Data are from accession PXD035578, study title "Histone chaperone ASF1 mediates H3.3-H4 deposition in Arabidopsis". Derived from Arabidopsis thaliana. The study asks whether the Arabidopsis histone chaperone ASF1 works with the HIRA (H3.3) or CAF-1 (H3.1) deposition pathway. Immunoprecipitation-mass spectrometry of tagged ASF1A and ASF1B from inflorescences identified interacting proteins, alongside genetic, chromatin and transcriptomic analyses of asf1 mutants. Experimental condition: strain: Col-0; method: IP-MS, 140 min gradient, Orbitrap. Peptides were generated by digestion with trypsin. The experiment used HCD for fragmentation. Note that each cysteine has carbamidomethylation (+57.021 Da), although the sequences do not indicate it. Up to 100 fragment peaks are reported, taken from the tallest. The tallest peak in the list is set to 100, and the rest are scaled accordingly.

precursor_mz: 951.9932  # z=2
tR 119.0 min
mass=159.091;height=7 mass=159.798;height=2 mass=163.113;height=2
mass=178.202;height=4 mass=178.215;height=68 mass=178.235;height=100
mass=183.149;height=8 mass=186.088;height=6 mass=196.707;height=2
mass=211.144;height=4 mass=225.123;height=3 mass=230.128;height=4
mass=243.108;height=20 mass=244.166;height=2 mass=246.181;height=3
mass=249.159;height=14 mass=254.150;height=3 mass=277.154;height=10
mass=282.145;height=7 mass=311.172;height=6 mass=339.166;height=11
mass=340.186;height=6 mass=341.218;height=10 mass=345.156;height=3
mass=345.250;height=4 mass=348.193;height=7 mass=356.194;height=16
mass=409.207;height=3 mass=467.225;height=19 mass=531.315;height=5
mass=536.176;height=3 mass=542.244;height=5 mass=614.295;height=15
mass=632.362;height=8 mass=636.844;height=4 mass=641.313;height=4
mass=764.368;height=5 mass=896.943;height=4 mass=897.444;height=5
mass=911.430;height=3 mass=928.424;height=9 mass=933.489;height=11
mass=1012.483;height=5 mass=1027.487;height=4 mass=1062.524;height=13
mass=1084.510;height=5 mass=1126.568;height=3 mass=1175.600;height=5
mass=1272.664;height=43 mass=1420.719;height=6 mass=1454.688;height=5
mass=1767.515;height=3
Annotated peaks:
- 246.181: y2
- 345.250: y3
- 531.315: y5
- 632.362: y6
- 933.489: y9
- 1062.524: y10
- 1272.664: y12
- 636.844: y12++
- 356.194: b4
- 225.123: b2-NH3
- 282.145: b3-NH3
- 339.166: b4-NH3
- 467.225: b5-NH3
- 614.295: b6-NH3
- 243.108: int. GGQ
- 340.186: int. PIE
- 542.244: int. PIESD
- 641.313: int. PIESDV
Putative IDs:
1) QLGGQFPIESDVTGEVVK: almost certain
Molecular formula: C84H135N21O29
Monoisotopic mass: 1901.9735 Da
Error: -0.8 ppm
Share of listed intensity explained: 37%
Bond coverage: 8 of 17
Observed mass: 1901.972 Da
Peptide ends: one end was not made by the enzyme